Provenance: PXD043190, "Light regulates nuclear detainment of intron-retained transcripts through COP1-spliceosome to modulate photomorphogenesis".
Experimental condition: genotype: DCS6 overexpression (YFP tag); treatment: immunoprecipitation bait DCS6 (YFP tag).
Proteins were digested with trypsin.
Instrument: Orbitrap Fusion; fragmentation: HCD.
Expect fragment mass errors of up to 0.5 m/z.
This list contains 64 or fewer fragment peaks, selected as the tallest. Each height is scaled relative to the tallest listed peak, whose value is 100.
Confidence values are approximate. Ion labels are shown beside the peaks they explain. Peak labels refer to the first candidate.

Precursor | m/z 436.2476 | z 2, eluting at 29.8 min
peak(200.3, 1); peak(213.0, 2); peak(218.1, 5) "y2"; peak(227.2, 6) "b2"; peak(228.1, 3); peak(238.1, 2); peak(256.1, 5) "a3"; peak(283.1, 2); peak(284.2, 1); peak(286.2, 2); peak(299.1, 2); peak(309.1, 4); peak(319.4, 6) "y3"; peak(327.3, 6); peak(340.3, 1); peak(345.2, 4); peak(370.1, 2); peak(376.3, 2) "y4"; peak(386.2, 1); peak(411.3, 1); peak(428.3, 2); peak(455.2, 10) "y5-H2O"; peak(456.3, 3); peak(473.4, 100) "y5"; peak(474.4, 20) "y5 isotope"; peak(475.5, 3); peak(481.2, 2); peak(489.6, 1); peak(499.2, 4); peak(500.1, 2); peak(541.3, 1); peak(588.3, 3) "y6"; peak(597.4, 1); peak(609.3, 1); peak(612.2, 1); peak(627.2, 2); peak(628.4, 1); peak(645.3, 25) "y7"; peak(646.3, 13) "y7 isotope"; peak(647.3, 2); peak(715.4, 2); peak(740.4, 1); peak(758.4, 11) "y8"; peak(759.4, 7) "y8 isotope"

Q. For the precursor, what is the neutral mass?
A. Neutral mass: 870.481 Da; formula: (m/z − 1.00728) × 2.

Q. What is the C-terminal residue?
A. K (lysine).

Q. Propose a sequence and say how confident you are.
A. LLGDPGTAK [confident, 99%]

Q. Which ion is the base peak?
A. m/z 473.4, ion y5, the last 5 residues (PGTAK), charge 1+.